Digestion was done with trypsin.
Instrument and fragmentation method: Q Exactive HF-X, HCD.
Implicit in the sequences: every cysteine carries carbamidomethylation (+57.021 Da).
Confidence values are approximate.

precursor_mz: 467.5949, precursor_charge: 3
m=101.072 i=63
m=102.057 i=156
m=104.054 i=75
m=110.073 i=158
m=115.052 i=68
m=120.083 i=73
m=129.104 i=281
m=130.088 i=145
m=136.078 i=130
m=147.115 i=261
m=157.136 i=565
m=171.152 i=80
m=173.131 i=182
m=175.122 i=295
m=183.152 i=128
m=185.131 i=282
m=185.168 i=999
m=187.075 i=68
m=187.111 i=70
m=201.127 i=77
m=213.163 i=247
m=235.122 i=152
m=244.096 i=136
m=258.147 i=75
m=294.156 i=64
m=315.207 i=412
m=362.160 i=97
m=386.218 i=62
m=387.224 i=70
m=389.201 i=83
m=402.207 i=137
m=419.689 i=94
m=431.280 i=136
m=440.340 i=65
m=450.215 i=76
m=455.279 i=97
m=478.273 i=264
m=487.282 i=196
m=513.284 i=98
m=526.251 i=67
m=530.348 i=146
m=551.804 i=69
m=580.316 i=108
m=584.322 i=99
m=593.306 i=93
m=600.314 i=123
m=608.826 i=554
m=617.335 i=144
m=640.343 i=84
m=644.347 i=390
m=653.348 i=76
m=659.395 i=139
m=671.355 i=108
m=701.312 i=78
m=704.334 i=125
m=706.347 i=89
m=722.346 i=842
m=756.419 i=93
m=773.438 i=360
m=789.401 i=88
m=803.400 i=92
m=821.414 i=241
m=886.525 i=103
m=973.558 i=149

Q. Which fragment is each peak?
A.
175.122 y1
431.280 y3
530.348 y4
659.395 y5
773.438 y6
387.224 y6++
886.525 y7
973.558 y8
487.282 y8++
551.804 y9++
580.316 y10++
608.826 y11++
644.347 y12++
185.131 b2
756.419 y6-NH3
478.273 y8-H2O++
600.314 y11-NH3++
157.136 a2
244.096 int(GGE)
101.072 imm. Q
102.057 imm. E

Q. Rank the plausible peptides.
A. {"LAGGESLNEVQKR": 0.99}
Likely also present: LVEDYPAK (2+, m/z 467.75): y1 147.115, b2 213.163, y3 315.207, y5 593.306, y6 722.346, y7 821.414